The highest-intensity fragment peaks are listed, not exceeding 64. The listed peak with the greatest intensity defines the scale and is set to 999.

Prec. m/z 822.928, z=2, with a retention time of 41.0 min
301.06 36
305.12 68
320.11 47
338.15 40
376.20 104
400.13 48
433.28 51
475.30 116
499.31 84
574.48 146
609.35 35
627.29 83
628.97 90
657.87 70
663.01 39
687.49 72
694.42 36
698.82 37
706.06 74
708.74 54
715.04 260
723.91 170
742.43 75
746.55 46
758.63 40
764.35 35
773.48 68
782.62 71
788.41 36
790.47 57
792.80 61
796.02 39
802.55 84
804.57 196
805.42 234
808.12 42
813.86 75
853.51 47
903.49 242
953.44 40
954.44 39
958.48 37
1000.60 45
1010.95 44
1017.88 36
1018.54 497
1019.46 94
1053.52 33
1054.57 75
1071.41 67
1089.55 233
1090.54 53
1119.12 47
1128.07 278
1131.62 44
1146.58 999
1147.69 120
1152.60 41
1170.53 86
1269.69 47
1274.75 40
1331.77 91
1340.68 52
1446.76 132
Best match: VVN[Deamidated]GQGADTDIVVASAK
Est. probability: 98%
Modifications: deamidation on N3 | Calculated mass: 1643.8366 Da | Share of listed intensity explained: 69% | Bond coverage: 14 of 16 | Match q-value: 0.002 | Order taken from the database: S15-K17
Marked peaks: 305.12 is y(3) | 376.20 is y(4) | 475.30 is y(5) | 499.31 is b(5) | 574.48 is y(6) | 609.35 is b(7)-H2O | 627.29 is b(7) | 628.97 is y(13)-H2O 2+ | 687.49 is y(7) | 715.04 is y(15)-H2O 2+ | 723.91 is y(15) 2+ | 742.43 is b(8) | 773.48 is y(16) 2+ | 802.55 is y(8) | 903.49 is y(9) | 958.48 is b(10) | 1000.60 is y(10)-H2O | 1018.54 is y(10) | 1019.46 is y(10) 13C | 1053.52 is b(11)-H2O | 1054.57 is b(11)-NH3 | 1071.41 is b(11) | 1089.55 is y(11) | 1090.54 is y(11) 13C | 1146.58 is y(12) | 1147.69 is y(12) 13C | 1152.60 is b(12)-H2O | 1170.53 is b(12) | 1269.69 is b(13) | 1274.75 is y(13) | 1331.77 is y(14) | 1340.68 is b(14) | 1446.76 is y(15)

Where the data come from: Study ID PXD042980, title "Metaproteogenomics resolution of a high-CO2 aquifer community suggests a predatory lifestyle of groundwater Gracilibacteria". Sample details: organism: groundwater microbial community; material: filtered groundwater biomass; setting: high-CO2 cold-water geyser groundwater; extract: SDS protein extract, in-gel tryptic digest. Protease for the digest: trypsin. Fragmentation by CID; spectra measured on LTQ Orbitrap Elite. Fragments were measured at unit resolution, so match them within 0.5 m/z.